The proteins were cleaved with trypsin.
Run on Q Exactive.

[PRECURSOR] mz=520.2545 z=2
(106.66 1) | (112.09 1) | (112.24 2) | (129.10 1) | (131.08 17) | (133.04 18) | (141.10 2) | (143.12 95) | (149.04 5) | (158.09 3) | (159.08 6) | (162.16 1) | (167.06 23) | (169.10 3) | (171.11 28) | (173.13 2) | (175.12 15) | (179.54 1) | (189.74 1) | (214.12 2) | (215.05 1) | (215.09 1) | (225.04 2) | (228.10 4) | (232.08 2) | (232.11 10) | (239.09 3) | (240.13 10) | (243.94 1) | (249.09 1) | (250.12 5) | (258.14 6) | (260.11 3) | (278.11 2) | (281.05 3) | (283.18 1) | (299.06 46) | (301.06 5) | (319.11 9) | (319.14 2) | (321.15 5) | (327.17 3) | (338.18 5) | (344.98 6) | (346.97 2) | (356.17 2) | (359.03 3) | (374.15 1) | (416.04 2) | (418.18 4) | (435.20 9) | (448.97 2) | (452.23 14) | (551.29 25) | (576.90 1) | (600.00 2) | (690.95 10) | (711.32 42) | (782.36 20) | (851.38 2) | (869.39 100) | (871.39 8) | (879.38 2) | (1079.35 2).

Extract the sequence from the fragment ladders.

With m/z 520.2545 and charge 2+, the precursor has a neutral mass of 1038.494 Da.

y ladder, starting at 19.018 for water plus a proton, read from the C-terminus:
y1 175.12: +156.10 = R
y2 338.18: +163.06 = Y
y3 452.23: +114.05 = N
y4 551.29: +99.06 = V
y5 711.32: +160.03 = C(+57.02)
y6 782.36: +71.04 = A
y7 869.39: +87.03 = S
From the last y ion to the intact peptide (MH+): 170.11 = possibly A + V, or G + L/I (order not shown)

Start at 1.007 (a proton) and follow the b series from the N-terminus:
b2 171.11: +170.10 = possibly A + V, or G + L/I (order not shown)
b3 258.14: +87.03 = S

What the steps support is {170.10}SAC(cam)VNYR; they leave the rest open.

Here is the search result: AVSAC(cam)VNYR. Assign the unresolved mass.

Gap 170.10 -> AV (170.106)
Peptide mass: 1038.492 Da (calculated).

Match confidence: 99%
Identified fragments:
112.09: immonium R-NH3
131.08: internal-SA-CO
133.04: immonium C(cam)
143.12: a2
158.09: y1-NH3
159.08: internal-SA
171.11: b2
175.12: y1
214.12: internal-VN
232.08: internal-AC(cam)
232.11: internal-C(cam)V-CO
240.13: b3-H2O
250.12: internal-NY-CO
258.14: b3
260.11: internal-C(cam)V
278.11: internal-NY
319.11: internal-SAC(cam)
321.15: y2-NH3
338.18: y2
356.17: y5++
374.15: internal-C(cam)VN
418.18: internal-VSAC(cam)
435.20: y7++
452.23: y3
551.29: y4
711.32: y5
782.36: y6
851.38: y7-H2O
869.39: y7